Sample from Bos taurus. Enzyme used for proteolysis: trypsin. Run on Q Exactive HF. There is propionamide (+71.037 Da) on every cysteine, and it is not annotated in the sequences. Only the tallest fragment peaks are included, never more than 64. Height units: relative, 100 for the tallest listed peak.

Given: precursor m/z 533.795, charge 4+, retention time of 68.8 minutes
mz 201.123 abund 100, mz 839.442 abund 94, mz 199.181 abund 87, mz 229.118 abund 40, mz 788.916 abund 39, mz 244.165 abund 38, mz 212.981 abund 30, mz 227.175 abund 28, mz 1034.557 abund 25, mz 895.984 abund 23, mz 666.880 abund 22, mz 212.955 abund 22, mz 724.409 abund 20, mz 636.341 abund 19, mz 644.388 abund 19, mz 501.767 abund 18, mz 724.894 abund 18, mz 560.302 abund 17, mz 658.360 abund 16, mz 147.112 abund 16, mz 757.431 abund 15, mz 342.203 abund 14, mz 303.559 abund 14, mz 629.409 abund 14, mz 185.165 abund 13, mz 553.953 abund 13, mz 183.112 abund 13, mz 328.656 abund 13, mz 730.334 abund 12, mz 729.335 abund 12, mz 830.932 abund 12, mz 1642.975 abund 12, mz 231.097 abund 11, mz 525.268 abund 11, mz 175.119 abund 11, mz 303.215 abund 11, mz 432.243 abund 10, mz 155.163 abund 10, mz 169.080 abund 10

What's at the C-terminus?
Lysine (K).

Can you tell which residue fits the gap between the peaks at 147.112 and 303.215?
It works out to 156.103, which fits arginine (R) (residue mass 156.101).

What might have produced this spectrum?
LLDLTEDGLKEEFNLVRK, 0.99

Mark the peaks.
y1+ = 147.112, a2+ = 199.181, internal LD-CO = 201.123, b2+ = 227.175, internal LD = 229.118, internal TE = 231.097, y2+ = 303.215, b3+ = 342.203, y5+ = 629.409, y11-NH3++ = 658.360, y11++ = 666.880, y12++ = 724.409, y13++ = 788.916, y14-NH3++ = 830.932, y14++ = 839.442, y15++ = 895.984, y8+ = 1034.557

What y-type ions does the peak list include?
y1, y2, y5, y8, y11, y12, y13, y14 and y15.